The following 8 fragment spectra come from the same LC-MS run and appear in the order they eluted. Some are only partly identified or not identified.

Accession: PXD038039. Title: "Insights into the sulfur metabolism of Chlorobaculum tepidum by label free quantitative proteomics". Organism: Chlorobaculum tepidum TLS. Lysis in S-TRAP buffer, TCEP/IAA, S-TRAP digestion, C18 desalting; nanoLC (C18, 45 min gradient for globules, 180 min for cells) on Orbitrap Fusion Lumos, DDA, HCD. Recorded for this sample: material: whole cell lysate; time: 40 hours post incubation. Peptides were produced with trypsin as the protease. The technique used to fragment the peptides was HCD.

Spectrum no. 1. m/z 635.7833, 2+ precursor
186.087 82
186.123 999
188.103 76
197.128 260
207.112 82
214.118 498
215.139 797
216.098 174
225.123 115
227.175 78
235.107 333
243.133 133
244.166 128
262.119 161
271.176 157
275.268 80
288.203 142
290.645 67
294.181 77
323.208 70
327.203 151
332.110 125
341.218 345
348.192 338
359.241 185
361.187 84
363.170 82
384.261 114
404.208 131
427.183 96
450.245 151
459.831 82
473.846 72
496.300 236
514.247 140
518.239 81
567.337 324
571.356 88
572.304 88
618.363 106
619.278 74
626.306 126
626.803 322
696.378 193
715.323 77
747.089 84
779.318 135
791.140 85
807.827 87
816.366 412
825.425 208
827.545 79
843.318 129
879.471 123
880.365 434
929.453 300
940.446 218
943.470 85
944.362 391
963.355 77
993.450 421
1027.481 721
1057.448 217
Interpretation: NVITNM(ox)M(ox)MER, very low; else NVITNM(ox)MM(ox)ER, very low; else NVITNMM(ox)M(ox)ER, very low
These differ only in where the modification sits.
Fragment ions for the first candidate: 186.123: a2, 214.118: b2, 327.203: b3, 518.239: y4-CH4SO, 779.318: y6-CH4SO, 843.318: y6, 880.365: y7-CH4SO, 944.362: y7, 993.450: y8-CH4SO, 1057.448: y8

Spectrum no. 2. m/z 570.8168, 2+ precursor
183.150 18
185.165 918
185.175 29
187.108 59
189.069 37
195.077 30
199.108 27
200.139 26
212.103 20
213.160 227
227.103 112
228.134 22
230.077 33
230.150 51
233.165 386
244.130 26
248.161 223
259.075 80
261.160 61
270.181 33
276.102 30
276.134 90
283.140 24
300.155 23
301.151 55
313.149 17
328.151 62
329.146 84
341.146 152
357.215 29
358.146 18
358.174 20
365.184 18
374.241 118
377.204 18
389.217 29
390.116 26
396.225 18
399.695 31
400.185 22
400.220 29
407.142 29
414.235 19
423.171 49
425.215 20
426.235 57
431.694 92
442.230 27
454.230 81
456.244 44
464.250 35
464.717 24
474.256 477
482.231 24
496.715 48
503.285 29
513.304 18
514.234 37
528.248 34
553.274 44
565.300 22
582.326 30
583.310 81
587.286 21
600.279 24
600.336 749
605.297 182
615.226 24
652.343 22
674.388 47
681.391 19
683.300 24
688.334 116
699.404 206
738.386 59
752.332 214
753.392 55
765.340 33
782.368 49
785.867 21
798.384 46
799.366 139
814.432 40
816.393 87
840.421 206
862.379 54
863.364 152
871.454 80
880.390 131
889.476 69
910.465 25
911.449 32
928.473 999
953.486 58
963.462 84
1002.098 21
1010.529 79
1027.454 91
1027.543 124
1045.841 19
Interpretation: IVGGDVPENLK, very high
Fragment ions: 185.165: a2, 199.108: int(PE-CO), 200.139: int(NL-CO), 213.160: b2, 227.103: int(PE), 228.134: int(NL), 230.077: int(GGD), 270.181: b3, 329.146: int(VGGD), 341.146: int(PEN), 357.215: y3-NH3, 374.241: y3, 414.235: a5, 442.230: b5, 454.230: int(PENL), 503.285: y4, 582.326: y5-H2O, 583.310: y5-NH3, 600.336: y5, 681.391: y6-H2O, 699.404: y6, 814.432: y7, 871.454: y8, 910.465: y9-H2O, 911.449: y9-NH3, 928.473: y9, 1027.543: y10
Apparently also in the isolation window: IFQM(ox)MPETK (2+, m/z 570.78): 248.161: y2, 261.160: b2, 377.204: y3, 389.217: b3, 474.256: y4, 605.297: y5, 752.332: y6, 880.390: y7, 1027.454: y8

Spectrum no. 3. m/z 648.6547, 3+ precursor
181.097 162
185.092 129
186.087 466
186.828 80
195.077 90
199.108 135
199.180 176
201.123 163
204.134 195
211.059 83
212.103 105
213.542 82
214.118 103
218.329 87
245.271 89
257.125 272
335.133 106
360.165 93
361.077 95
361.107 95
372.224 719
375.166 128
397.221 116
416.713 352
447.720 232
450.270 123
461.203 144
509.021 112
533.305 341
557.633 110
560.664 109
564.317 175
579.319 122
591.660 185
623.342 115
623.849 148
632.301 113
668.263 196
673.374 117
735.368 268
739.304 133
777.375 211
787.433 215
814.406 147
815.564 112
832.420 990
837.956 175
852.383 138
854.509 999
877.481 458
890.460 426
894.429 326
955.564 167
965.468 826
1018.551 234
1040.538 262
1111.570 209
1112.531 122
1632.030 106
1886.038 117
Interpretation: LIAHESENAFPSFEPAGK, high
Fragment ions: 199.180: a2, 204.134: y2, 372.224: y4, 416.713: y8++, 447.720: b8++, 461.203: int(PSFE), 564.317: b5, 735.368: y7, 814.406: y8-H2O, 832.420: y8, 894.429: b8, 965.468: b9, 1112.531: b10
Apparently also in the isolation window: ANAYGQLEGFVK (2+, m/z 648.83): 186.087: b2, 257.125: b3, 450.270: y4, 877.481: y8, 1040.538: y9

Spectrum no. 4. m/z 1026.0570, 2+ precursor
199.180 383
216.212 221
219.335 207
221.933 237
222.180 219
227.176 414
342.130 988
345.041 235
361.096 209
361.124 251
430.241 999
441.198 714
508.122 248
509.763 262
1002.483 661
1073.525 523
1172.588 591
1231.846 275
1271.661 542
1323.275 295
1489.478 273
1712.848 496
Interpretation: LLLPEDVVVAGEISADAPSR, high
Fragment ions: 199.180: a2, 227.176: b2, 342.130: int(PED), 430.241: y4, 441.198: int(PEDV), 1002.483: y10, 1073.525: y11, 1172.588: y12, 1271.661: y13

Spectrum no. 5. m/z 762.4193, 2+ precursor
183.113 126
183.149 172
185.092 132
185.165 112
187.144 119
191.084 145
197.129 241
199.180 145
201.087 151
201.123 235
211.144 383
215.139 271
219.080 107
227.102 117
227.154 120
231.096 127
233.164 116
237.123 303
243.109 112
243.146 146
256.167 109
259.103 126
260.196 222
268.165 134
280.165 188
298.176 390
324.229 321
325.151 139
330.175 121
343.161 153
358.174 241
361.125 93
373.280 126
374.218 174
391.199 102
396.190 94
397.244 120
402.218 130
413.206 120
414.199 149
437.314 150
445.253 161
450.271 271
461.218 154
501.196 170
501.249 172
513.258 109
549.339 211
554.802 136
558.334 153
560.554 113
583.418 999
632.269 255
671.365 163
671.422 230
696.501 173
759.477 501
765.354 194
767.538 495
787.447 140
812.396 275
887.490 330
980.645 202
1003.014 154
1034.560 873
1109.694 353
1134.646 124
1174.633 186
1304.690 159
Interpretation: (pyro)-QKPLPIVPM(ox)NGIFA, high
Fragment ions: 237.123: y2, 450.271: b4, 759.477: b7, 765.354: y7, 1174.633: b11
Apparently also in the isolation window: LTTVENVAIPLILK (2+, m/z 762.47): 215.139: b2, 260.196: y2, 373.280: y3, 583.418: y5, 696.501: y6, 767.538: y7, 980.645: y9, 1109.694: y10

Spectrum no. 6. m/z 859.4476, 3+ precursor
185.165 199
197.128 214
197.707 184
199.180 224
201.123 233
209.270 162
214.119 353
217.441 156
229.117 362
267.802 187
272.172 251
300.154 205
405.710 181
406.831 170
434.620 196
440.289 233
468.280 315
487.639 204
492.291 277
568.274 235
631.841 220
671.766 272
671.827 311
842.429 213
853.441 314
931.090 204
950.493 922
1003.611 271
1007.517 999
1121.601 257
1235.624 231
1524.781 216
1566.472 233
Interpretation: VEPVSAISAGM(ox)IGLDIGPATIETYR, high
Fragment ions: 201.123: a2, 229.117: b2, 468.280: int(PVSAI), 568.274: y4, 853.441: y7, 950.493: y8, 1007.517: y9, 1235.624: y11

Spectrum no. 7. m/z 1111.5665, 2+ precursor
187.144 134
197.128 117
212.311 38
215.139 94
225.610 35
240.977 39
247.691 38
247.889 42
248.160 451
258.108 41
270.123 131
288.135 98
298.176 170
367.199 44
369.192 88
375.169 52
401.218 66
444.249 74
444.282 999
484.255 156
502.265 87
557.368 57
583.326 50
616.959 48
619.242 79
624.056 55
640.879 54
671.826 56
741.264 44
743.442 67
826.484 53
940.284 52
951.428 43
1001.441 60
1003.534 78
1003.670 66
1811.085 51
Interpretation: TLWTVLDEM(ox)NLM(ox)WIPVTK, high
Fragment ions: 187.144: a2, 197.128: b2-H2O, 215.139: b2, 248.160: y2, 270.123: int(WT-H2O), 288.135: int(WT), 298.176: int(PVT), 375.169: int(M(ox)NL), 401.218: b3, 444.282: y4, 484.255: b4-H2O, 502.265: b4, 557.368: y5, 583.326: b5-H2O, 743.442: y6, 826.484: y7-CH4SO

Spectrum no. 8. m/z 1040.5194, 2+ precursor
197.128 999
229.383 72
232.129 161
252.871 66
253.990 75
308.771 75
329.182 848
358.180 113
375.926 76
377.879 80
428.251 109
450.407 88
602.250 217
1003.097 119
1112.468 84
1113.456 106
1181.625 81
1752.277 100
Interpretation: LLSNPIM(ox)EDFSFELVPVN, low
Fragment ions: 232.129: y2, 329.182: y3, 358.180: int(PIM(ox)), 428.251: b4, 602.250: int(PIM(ox)ED)